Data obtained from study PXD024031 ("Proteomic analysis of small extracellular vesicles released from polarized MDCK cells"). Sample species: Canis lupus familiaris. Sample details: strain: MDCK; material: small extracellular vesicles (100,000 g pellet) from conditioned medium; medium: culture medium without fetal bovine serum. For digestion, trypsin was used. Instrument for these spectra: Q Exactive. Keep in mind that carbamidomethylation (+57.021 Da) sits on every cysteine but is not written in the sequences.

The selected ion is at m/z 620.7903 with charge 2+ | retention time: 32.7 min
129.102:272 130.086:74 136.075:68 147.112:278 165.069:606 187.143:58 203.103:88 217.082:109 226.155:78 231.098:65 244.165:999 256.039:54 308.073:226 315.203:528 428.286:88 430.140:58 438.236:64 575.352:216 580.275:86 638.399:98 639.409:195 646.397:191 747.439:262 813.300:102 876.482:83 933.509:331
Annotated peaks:
m/z 244.165: y2+
m/z 315.203: y3+
m/z 933.509: y9+
m/z 147.112: y1+
m/z 129.102: y1-H2O+
m/z 747.439: y7+
m/z 308.073: b2+
m/z 575.352: y5+
m/z 646.397: y6+
m/z 813.300: b7+
m/z 203.103: internal-ET-CO
m/z 428.286: y4+
m/z 876.482: y8+
m/z 226.155: y2-H2O+
m/z 130.086: y1-NH3+
m/z 231.098: internal-ET
m/z 430.140: b4-CH4SO+
Candidate sequences:
#1 M[+15.9949]CGETAFIAPK (confident)
Mods: oxidation on M1
Cleavages seen: 9 of 10
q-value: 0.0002
Neutral mass: 1239.566 Da